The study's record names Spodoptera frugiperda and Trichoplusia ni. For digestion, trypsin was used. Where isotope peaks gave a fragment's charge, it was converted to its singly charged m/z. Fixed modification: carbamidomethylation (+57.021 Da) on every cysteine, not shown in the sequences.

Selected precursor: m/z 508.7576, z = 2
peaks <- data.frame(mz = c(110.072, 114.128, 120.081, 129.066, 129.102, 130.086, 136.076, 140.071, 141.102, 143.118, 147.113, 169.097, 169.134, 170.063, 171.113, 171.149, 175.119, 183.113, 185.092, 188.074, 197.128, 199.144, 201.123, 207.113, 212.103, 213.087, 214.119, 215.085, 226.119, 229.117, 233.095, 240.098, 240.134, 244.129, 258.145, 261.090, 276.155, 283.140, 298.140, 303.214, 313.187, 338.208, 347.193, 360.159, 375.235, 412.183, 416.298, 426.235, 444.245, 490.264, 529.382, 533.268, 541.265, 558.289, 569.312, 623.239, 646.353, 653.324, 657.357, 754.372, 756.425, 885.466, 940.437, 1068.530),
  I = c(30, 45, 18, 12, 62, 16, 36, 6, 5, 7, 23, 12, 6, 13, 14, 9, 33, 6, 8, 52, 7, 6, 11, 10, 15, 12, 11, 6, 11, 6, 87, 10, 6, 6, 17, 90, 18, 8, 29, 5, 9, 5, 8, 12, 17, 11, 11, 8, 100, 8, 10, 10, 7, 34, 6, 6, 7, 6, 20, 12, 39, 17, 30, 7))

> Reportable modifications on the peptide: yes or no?
No, none to report.

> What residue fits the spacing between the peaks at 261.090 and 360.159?
With a residue mass of 99.068, valine (V) matches the gap of 99.069.

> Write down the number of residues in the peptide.
9 residues.

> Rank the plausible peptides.
MEVVNPAEK
Posterior probability: 0.99

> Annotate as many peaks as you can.
y1-H2O 129.102
y1-NH3 130.086
internal PA-CO 141.102
y1 147.113
internal PA 169.097
internal VV-CO 171.149
internal VV 199.144
internal EV-CO 201.123
internal NP 212.103
internal VN 214.119
internal EV 229.117
a2 233.095
y2-H2O 258.145
b2 261.090
y2 276.155
internal NPA 283.140
internal PAE 298.140
internal VVN 313.187
y3 347.193
b3 360.159
internal NPAE 412.183
y4-H2O 426.235
y4 444.245
y5-NH3 541.265
y5 558.289
y6 657.357
y7 756.425
y8 885.466

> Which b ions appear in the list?
b2 and b3.

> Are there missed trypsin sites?
Count: 0.

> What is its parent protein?
SFRICE_008617 (SFRICE_008617, A0A2H1V145, Spodoptera frugiperda), residues 6 to 14 (shared; other genes: 1).